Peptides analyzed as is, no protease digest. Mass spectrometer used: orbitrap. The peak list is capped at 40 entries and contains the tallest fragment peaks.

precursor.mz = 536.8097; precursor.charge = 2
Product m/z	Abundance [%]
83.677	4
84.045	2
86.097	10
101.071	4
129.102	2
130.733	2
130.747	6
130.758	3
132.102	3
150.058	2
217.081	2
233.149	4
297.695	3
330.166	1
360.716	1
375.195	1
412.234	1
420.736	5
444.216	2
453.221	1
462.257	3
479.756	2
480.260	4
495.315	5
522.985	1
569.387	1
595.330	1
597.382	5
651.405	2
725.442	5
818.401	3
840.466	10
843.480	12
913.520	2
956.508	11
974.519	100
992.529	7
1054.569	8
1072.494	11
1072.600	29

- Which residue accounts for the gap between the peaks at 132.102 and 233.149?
  Difference 101.047, in line with threonine (T) (residue mass 101.048).

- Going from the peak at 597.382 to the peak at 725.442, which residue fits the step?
  The spacing comes out at 128.060. That corresponds to glutamine (Q), residue mass 128.059.

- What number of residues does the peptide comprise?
  Peptide length = 9 residues.

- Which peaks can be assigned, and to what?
  132.10: y1, 233.15: y2, 597.38: b5, 725.44: b6, 840.47: b7, 420.74: b7(2+), 330.17: y3-18, 462.26: b8-18(2+), 569.39: a5, 84.05: imm. Q-17, 86.10: imm. L/I, 101.07: imm. Q

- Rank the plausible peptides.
  RKQALQDTL (near certain)

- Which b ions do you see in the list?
  b5, b6 and b7.

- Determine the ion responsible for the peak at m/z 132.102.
  m/z 132.102 represents y1, namely the last residue (L), charge 1+.